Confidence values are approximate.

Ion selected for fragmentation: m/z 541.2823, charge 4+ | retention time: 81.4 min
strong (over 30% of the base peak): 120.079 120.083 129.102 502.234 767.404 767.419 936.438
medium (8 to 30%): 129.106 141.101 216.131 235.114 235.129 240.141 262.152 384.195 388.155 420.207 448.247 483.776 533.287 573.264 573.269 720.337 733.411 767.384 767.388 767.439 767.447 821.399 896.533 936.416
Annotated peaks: 420.21 [y4]; 533.29 [y5 +I]; 767.40 [y7 +PH]; 448.25 [y8(2+) +K]; 483.78 [y9(2+) +A]; 573.26 [b5]; 720.34 [b6 +F]; 821.40 [b7 +T]; 936.42 [b8 +D]; 129.10 [y1-H2O]; 216.13 [y2-H2O]; 141.10 [a2]; 120.08 [imm(F)]
Peptide: APFQEFTDFLAKPHIGESK
Match confidence: very high, 99%
Modified residues: none
Elemental formula: C101H148N24O29
Monoisotopic mass: 2161.0844 Da
Precursor error: +7.2 ppm
Intensity explained: 48%
Backbone bonds with an ion: 9 of 18
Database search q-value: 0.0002
Protein match: Small ribosomal subunit protein uS5 (CHLRE_01g039250v5, A0A2K3E794)
Residues: 262-280
Measured neutral mass: 2161.100 Da
Order not shown by the fragments: A1-E5, F9-L10, P13-H14, G16-K19

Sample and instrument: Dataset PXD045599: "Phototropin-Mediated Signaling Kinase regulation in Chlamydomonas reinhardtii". The sample is from Chlamydomonas reinhardtii. Proteolytic enzyme: trypsin. The instrument was TripleTOF 5600.